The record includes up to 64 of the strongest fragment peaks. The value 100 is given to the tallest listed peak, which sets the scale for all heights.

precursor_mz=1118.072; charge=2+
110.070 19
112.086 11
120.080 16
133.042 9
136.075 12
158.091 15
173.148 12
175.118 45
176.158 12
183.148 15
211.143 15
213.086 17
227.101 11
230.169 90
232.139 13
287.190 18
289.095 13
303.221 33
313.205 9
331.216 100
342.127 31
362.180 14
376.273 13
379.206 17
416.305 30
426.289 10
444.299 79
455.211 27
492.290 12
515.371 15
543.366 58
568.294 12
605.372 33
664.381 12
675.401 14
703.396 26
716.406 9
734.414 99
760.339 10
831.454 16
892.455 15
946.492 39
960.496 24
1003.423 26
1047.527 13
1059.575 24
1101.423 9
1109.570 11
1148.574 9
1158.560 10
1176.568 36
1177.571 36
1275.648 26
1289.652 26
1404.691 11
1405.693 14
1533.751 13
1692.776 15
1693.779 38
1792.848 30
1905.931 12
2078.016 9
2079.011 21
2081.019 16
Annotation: 112.09 = Imm-R-NH3, 120.08 = Imm-F, 133.04 = Imm-C(cam), 158.09 = y1-NH3, 175.12 = y1, 183.15 = internal-LP-CO, 211.14 = internal-LP, 213.09 = internal-PD, 230.17 = intact tag, 232.14 = y2, 289.10 = internal-C[+57.0215]Q, 303.22 = a1, 331.22 = b1, 342.13 = internal-PDE, 362.18 = y3-NH3, 379.21 = y3, 416.31 = a2, 426.29 = b2-H2O, 444.30 = b2, 455.21 = internal-ELPD, 492.29 = y4, 515.37 = a3, 543.37 = b3, 568.29 = internal-PDELL, 605.37 = y5, 675.40 = a4, 703.40 = b4, 716.41 = y6-H2O, 734.41 = y6, 831.45 = b5, 946.49 = y8, 960.50 = b6, 1047.53 = b7, 1059.58 = y9, 1148.57 = a8, 1158.56 = b8-H2O, 1176.57 = b8, 1177.57 = b8+i, 1275.65 = y11, 1289.65 = b9, 1404.69 = y12, 1405.69 = y12+i, 1692.78 = y14
Potential peptides:
1. [+229.1629]-TIVC[+57.0215]QESELPDELLFGR: almost certain
Theoretical neutral mass: 2234.1456 Da | Share of listed intensity explained: 78% | Cleavages seen: 15 of 16 | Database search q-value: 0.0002

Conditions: Digestion: trypsin. The experiment used HCD for fragmentation.